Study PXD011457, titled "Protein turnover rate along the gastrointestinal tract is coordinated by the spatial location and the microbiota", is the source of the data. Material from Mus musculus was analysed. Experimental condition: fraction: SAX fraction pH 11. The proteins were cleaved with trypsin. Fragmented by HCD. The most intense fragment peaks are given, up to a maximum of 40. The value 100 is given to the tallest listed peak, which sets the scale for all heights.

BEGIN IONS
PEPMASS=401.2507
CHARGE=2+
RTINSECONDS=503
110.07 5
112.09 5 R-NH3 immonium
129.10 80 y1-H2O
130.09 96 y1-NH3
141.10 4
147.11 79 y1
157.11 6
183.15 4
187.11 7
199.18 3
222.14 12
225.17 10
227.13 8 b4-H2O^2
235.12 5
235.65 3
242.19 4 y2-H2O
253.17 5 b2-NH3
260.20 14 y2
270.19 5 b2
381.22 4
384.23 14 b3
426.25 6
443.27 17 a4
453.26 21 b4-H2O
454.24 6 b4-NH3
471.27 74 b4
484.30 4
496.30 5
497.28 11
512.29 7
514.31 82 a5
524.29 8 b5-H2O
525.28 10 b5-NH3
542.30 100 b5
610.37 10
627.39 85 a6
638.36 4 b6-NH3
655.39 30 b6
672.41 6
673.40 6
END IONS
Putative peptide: RLNSALK 99%
Modifications: none
Theoretical neutral mass: 800.4868 Da
Precursor error: +0.0 ppm
Protein match: Large ribosomal subunit protein mL62 (Mrpl58, Q8R035)
Organism: Mus musculus
Observed mass: 800.487 Da
Residues the ladder does not order: R1-L2